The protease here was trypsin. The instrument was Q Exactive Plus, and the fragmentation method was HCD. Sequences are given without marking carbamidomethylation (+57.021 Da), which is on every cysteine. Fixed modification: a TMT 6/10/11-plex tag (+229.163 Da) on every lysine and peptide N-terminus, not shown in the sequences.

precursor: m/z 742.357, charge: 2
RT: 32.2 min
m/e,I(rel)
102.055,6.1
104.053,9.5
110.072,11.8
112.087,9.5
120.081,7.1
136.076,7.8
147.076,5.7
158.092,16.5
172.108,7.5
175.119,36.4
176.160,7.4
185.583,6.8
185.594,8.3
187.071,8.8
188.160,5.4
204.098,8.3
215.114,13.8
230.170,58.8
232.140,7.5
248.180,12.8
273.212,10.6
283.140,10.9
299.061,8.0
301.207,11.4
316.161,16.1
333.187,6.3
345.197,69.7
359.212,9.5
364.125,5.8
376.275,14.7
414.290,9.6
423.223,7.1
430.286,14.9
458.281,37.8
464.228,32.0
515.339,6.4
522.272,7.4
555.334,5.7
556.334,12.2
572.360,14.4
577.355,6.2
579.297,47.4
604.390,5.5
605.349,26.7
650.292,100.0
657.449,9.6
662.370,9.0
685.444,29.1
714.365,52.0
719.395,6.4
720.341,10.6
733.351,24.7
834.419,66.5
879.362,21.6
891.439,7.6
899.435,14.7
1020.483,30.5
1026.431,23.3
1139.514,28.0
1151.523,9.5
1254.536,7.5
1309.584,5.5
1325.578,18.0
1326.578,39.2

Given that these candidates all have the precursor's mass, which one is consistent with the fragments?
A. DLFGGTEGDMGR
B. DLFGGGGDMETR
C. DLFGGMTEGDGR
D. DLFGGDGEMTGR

The answer is D, DLFGGDGEMTGR.

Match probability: 99%
Fragment ions:
102.055  Imm-E
104.053  Imm-M
112.087  Imm-R-NH3
120.081  Imm-F
158.092  y1-NH3
175.119  y1
187.071  int(GE)
215.114  y2-NH3
230.170  intact tag
232.140  y2
316.161  y3-NH3
333.187  y3
345.197  b1
430.286  a2
458.281  b2
464.228  y4
577.355  a3
605.349  b3
650.292  y6
662.370  b4
719.395  b5
733.351  prec-H2O++
834.419  b6
879.362  y9
891.439  b7
1020.483  b8
1026.431  y10
1139.514  y11
1151.523  b9
1309.584  b11